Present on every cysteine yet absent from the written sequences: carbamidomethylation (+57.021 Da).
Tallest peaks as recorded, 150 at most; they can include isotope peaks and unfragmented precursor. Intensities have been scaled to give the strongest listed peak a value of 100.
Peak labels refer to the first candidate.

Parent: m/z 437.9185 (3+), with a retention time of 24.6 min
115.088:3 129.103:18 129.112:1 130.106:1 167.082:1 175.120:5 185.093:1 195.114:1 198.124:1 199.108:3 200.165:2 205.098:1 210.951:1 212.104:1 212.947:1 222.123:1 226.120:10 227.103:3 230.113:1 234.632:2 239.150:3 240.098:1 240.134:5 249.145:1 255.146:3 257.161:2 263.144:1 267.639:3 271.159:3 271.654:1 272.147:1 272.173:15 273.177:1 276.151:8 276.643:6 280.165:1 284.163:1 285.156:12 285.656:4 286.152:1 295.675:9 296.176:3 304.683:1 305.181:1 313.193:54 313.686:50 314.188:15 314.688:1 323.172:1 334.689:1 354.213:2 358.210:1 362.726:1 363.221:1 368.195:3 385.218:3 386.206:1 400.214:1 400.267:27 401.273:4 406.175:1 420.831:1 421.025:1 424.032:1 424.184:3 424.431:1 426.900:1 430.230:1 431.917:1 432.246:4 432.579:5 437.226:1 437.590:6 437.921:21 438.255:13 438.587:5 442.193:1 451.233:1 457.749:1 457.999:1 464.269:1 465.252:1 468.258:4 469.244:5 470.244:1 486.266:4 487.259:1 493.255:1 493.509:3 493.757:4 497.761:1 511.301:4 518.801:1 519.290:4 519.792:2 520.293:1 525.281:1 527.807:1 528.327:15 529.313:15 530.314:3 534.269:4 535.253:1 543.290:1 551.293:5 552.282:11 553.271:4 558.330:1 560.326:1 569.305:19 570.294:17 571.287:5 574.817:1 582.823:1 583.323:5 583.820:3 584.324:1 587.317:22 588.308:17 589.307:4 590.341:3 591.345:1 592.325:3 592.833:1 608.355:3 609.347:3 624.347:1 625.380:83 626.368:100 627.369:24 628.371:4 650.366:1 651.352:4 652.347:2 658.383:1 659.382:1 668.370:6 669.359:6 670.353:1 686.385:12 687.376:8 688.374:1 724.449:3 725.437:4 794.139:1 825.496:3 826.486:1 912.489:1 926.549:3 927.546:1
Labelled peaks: 626.368: y5; 313.686: y5 2+; 400.267: y3; 627.369: y5 M+1; 587.317: b5; 437.921: p 3+; 569.305: b5-H2O; 570.294: b5-NH3; 272.173: y2; 529.313: y4; 314.188: y5 2+ M+1; 438.255: p 3+ M+1; 686.385: b6; 285.156: b5-H2O 2+; 669.359: b6-NH3; 668.370: b6-H2O; 432.579: p-NH3 3+ M+1; 583.323: y10-H2O 2+; 438.587: p 3+ M+2; 469.244: b4-NH3; 175.120: y1; 240.134: b2-NH3; 285.656: b5-H2O 2+ M+1; 432.246: p-NH3 3+; 401.273: y3 M+1; 468.258: b4-H2O; 511.301: y4-H2O; 519.290: y9-H2O 2+; 725.437: y6; 486.266: b4; 628.371: y5 M+2; 530.314: y4 M+1; 227.103: internal PQ(deam); 239.150: b2-H2O; 199.108: internal PQ(deam)-CO; 609.347: y5-NH3; 385.218: b3; 368.195: b3-NH3; 592.325: y10 2+; 583.820: y10-H2O 2+ M+1; 255.146: y2-NH3; 234.632: b4-H2O 2+; 519.792: y9-H2O 2+ M+1; 257.161: b2; 230.113: internal QT; 826.486: y7; 584.324: y10-H2O 2+ M+2; 431.917: p-H2O 3+; 363.221: y6 2+; 314.688: y5 2+ M+2; 464.269: y8 2+; 912.489: b8; 273.177: y2 M+1; 334.689: b6-H2O 2+; 430.230: internal QTTV; 212.104: internal QT-H2O; 470.244: b4-NH3 M+1; 520.293: y9-H2O 2+ M+2
Matches: {"KQQTTVPQ(deam)KPR": "98%"}
Calculated monoisotopic mass: 1310.7306 Da; Cleavages seen: 10 of 10; Species: Homo sapiens; Measured neutral mass: 1310.734 Da

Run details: Source organism: Homo sapiens. The digestion used trypsin. Fragmentation | HCD.